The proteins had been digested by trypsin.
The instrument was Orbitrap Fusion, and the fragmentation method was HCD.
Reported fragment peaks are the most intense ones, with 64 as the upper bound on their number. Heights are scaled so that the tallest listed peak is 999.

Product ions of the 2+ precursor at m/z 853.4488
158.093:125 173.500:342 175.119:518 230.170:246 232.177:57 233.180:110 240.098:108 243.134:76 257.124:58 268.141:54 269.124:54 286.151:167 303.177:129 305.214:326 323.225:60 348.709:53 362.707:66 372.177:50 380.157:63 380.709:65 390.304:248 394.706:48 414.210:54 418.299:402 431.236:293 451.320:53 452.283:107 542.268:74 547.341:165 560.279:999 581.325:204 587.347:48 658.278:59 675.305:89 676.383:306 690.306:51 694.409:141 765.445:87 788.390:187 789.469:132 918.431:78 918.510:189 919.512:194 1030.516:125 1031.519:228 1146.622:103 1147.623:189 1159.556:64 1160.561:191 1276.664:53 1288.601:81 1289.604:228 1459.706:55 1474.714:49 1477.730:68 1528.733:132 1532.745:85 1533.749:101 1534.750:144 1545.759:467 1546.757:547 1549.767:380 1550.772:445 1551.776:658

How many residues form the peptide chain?
11 amino acid residues.

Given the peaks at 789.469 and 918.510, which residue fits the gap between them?
Gap: 129.041 | Match: glutamate (E) | Residue mass: 129.043

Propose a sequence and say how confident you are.
[TMTpro]-LEELELDEQQR (99%)

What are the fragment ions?
y4 560.279; y1 175.119; b1 418.299; intact tag 305.214; b3 676.383; y3 431.236; a1 390.304; b5 isotope 919.512; b5 918.510; y6 788.390; y2-17 286.151; b2 547.341; b4 789.469; y2 303.177; y1-17 158.093; y8 1030.516; b7 1146.622; y5 675.305; y10 1288.601; int. EL 243.134; y4-18 542.268; y9 1159.556; y5-17 658.278; int. QQ 257.124; y3-17 414.210; int. EEL 372.177

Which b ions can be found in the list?
b1, b2, b3, b4, b5 and b7.

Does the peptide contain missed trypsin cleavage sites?
Missed cleavages: none.